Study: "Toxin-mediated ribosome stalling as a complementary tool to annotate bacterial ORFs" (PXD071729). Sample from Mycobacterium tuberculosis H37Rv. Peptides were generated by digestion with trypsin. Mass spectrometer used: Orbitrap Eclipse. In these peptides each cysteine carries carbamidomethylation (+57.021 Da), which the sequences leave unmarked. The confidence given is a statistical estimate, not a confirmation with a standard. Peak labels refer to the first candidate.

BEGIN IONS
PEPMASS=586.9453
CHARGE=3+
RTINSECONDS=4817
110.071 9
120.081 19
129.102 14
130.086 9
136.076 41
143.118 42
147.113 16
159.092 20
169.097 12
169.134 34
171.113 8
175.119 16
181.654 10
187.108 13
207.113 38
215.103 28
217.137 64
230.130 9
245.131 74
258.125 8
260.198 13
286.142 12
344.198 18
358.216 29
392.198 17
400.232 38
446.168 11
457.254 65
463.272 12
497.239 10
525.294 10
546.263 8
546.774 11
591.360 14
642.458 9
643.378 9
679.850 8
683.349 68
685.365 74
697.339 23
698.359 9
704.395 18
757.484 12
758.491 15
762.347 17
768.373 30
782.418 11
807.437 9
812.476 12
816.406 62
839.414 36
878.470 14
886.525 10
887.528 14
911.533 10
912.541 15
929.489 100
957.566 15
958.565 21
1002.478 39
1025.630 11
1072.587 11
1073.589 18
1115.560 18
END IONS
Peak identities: 110.071 (immonium H); 136.076 (immonium Y); 143.118 (a2); 159.092 (immonium W); 171.113 (b2); 175.119 (y1); 286.142 (b3); 525.294 (y4); 697.339 (y6); 768.373 (y7); 839.414 (y8); 1002.478 (y9); 1115.560 (y10)
Best candidate: AVDDGWLYAAGDVNHR, very strong
Modified residues: none; Molecular formula: C77H111N23O25; Calculated monoisotopic mass: 1757.8121 Da; Intensity explained: 21%